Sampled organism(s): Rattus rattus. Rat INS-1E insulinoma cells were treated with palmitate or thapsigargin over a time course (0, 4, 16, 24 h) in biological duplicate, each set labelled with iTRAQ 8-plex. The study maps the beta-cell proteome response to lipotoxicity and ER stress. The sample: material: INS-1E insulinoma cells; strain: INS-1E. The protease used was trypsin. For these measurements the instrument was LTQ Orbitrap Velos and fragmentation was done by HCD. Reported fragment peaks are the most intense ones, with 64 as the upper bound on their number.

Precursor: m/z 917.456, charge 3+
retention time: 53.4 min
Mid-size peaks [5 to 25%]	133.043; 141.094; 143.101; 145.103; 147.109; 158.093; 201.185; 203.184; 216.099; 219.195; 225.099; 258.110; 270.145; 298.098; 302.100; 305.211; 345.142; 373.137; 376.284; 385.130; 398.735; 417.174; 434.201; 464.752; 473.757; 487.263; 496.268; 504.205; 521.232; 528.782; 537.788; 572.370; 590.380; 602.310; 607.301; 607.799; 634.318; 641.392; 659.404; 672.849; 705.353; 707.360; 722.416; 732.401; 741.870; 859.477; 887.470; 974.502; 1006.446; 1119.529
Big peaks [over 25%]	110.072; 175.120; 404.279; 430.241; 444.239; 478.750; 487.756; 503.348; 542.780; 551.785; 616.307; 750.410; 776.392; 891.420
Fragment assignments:
ion	m/z
y1 +R	175.12
y4 +GSD	434.20
y5 +S	521.23
y6 +L	634.32
y7 +A	705.35
y8 +A	776.39
y9 +D	891.42
y10 +D	1006.45
y11 +L	1119.53
b1 +[iTRAQ8plex]-V	404.28
b2 +V	503.35
b3 +S	590.38
b4 +C[Carbamidomethyl]	750.41
b5 +H	887.47
b5(2+)	444.24
b6 +S	974.50
b6(2+)	487.76
b7(2+) +Q	551.79
b8(2+) +E	616.31
b9(2+) +L	672.85
y1-17	158.09
y4-17	417.17
y5-17	504.21
b3-18	572.37
b4-18	732.40
b6-18(2+)	478.75
b7-18(2+)	542.78
b8-18(2+)	607.30
b8-17(2+)	607.80
b10-18(2+)	707.36
a1	376.28
a4	722.42
a5	859.48
int(SQ)	216.10
int(HS)	225.10
int(QE)	258.11
int(C[Carbamidomethyl]H)	298.10
int(DDA)	302.10
int(SQE)	345.14
int(DDAA)	373.14
int(SC[Carbamidomethyl]H)	385.13
imm(H)	110.07
imm(C(cam))	133.04
whole tag	305.21
Proposed sequence: [iTRAQ8plex]-VVSC[Carbamidomethyl]HSQELSSILDDAALSGSDR - firm, 99%
Calculated mass: 2749.3495 Da
Share of listed intensity explained: 81%
Backbone bonds with an ion: 18 of 22
Protein match: Condensin complex subunit 1 (Ncapd2, A6ILS7)
Order taken from the database: S10-I12, G20-D22